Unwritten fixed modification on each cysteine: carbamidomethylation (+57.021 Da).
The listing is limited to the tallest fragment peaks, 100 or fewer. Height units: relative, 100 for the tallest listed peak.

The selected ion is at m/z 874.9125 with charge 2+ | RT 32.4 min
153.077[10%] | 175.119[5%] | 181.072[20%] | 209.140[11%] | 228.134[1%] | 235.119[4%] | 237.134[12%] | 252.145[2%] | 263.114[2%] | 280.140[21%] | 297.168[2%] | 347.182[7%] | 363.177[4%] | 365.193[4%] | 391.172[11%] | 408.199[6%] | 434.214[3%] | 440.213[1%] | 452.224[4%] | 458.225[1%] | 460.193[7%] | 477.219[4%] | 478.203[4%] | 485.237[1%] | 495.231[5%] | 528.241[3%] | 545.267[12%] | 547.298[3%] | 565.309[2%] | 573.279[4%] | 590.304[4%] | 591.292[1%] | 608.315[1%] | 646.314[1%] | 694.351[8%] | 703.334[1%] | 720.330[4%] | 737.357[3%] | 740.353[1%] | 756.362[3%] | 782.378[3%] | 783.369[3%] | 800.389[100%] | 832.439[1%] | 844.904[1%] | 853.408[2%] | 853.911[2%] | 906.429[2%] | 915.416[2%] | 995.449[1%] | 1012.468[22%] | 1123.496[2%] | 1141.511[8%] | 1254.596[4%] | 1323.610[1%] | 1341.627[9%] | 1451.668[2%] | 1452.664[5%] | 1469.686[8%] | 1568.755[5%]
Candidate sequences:
* [Carbamyl]-HVQSLEPDPGTPGSER (prob. 99%)
Theoretical neutral mass: 1747.8125 Da | Backbone bonds with an ion: 12 of 15 | From protein: ADP-ribosylhydrolase ARH3 (ADPRS, Q9NX46) | Residues: 54-69 | Protein's organism: Homo sapiens | Neutral mass: 1747.810 Da
Peaks accounted for: {"y1": 175.119, "y5": 545.267, "y6": 646.314, "y7": 703.334, "y8": 800.389, "y9": 915.416, "y10": 1012.468, "y11": 1141.511, "y12": 1254.596, "y13": 1341.627, "y14": 1469.686, "y15": 1568.755, "b1": 181.072, "b2": 280.140, "b3": 408.199, "b4": 495.231, "b5": 608.315, "b6": 737.357, "y5-17": 528.241, "y8-18": 782.378, "y8-17": 783.369, "y10-17": 995.449, "y11-18": 1123.496, "y13-18": 1323.610, "y14-18": 1451.668, "y14-17": 1452.664, "b3-17": 391.172, "b4-18": 477.219, "b4-17": 478.203, "b5-18": 590.304, "b5-17": 591.292, "b6-17": 720.330, "a1": 153.077, "a2": 252.145, "int. VQ": 228.134, "int. QSLE": 458.225}

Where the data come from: Sampled organism(s): Homo sapiens. Experimental condition: clinical group: histologically normal; time: adult; material: CD4+ T cells; extract: basic reversed-phase peptide fractionation; method: basic reversed-phase fractionation, LTQ Orbitrap Elite; fraction: 09. Protein digestion was performed with trypsin. Peptides were fragmented with HCD.